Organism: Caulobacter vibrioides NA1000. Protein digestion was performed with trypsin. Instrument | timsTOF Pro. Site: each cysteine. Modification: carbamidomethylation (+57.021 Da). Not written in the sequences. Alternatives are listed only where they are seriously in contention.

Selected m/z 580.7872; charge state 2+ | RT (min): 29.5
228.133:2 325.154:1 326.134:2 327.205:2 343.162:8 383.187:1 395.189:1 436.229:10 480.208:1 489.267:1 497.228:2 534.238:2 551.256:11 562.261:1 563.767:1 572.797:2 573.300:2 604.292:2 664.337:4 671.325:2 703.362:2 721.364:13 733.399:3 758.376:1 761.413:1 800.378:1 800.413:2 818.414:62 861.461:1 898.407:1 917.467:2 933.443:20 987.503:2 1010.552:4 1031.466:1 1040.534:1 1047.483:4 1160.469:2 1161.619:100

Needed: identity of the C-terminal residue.
R, that is, arginine.

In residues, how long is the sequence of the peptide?
11 residues.

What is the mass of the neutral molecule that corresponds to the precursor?
Evaluating 2 × (m/z − 1.00728) gives 1159.560 Da.

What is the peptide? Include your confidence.
INDPGLDGGFR (confidence 0.99)

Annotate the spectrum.
436.229 y4; 551.256 y5; 664.337 y6; 721.364 y7; 818.414 y8; 933.443 y9; 1047.483 y10; 228.133 b2; 343.162 b3; 497.228 b5; 534.238 y5-17; 703.362 y7-18; 800.413 y8-18; 325.154 b3-18; 326.134 b3-17; 480.208 b5-17

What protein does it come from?
Phospho-2-dehydro-3-deoxyheptonate aldolase (CCNA_01463, A0A0H3C6M7), residues 119 to 129.

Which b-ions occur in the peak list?
b2, b3 and b5.

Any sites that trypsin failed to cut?
Missed sites: 0.